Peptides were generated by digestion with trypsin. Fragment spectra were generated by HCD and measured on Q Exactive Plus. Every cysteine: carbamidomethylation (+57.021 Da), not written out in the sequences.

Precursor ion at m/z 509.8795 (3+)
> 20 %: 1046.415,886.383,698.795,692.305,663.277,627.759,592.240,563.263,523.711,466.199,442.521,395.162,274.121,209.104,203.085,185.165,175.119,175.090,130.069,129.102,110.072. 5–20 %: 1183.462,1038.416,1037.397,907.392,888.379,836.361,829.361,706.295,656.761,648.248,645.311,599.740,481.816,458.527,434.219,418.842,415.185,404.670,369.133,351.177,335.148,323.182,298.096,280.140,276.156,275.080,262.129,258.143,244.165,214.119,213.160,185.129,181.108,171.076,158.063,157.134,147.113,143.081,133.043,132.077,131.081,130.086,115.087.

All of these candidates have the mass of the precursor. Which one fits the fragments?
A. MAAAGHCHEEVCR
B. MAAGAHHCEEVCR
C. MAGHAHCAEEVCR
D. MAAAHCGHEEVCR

Candidate D, MAAAHCGHEEVCR. b and y ions with a match: 14 for A, 10 for B, 8 for C and 17 for D.

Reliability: 99%
Labelled peaks: 110.072 is H immonium | 115.087 is int. AA-CO | 133.043 is C(cam) immonium | 143.081 is int. AA | 175.090 is a2 | 175.119 is y1 | 181.108 is int. AH-CO | 203.085 is b2 | 209.104 is int. AH | 214.119 is int. AAA | 274.121 is b3 | 280.140 is int. AAH | 298.096 is int. HC | 335.148 is y2 | 351.177 is int. AAAH | 369.133 is int. AHC | 415.185 is y6^2 | 418.842 is y10^3 | 434.219 is y3 | 442.521 is y11^3 | 466.199 is y12^3 | 523.711 is y8^2 | 563.263 is y4 | 592.240 is y9^2 | 627.759 is y10^2 | 663.277 is y11^2 | 692.305 is y5 | 698.795 is y12^2 | 829.361 is y6 | 886.383 is y7 | 1046.415 is y8 | 1183.462 is y9